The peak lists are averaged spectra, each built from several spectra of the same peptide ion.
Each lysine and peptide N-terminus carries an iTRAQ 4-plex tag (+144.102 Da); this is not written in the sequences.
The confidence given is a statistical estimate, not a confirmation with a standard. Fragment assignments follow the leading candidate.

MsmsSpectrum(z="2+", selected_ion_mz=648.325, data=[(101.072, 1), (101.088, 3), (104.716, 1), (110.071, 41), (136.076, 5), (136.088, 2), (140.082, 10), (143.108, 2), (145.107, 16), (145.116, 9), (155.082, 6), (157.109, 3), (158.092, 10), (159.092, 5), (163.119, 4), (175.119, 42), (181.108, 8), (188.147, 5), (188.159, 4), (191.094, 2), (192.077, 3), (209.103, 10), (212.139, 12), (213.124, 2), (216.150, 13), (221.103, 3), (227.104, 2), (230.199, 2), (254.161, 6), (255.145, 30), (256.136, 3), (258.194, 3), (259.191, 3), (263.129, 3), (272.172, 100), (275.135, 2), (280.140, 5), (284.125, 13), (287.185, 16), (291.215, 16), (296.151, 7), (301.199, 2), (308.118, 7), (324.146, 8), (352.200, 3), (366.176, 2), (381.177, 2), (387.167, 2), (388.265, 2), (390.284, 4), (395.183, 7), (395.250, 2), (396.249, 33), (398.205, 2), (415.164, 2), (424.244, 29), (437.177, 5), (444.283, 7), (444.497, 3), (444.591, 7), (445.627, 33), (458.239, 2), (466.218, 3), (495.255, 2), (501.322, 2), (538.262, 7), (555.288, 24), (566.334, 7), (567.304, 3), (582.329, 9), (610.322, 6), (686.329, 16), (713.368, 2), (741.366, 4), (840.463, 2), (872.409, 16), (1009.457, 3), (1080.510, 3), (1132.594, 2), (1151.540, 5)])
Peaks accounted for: 110.071 Imm-H; 145.107 tag ion; 155.082 int PG; 157.109 y1-H2O; 158.092 y1-NH3; 159.092 Imm-W; 175.119 y1; 181.108 int AH-CO; 209.103 int AH; 216.150 b1; 227.104 int EP; 254.161 y2-H2O; 255.145 y2-NH3; 259.191 a2; 272.172 y2; 284.125 int PGE; 287.185 b2; 296.151 int HW-CO; 324.146 int HW; 381.177 int PGEP; 395.183 int AHW; 396.249 a3; 415.164 int MPGE; 424.244 b3; 458.239 y4; 538.262 y5-NH3; 555.288 y5; 582.329 a4; 610.322 b4; 686.329 y6; 713.368 a5; 741.366 b5; 872.409 y7; 1009.457 y8; 1080.510 y9
Leading candidate: AAHWMPGEPR - confident
Modifications: only the fixed ones; Bonds covered: 8 of 9; Source protein: Chlorophyll a-b binding protein 6, chloroplastic (LHCA1, Q01667); Species: Arabidopsis thaliana; Residues whose order the peaks leave open: G7-E8

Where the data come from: This one is from Arabidopsis thaliana. The fragmentation method was HCD.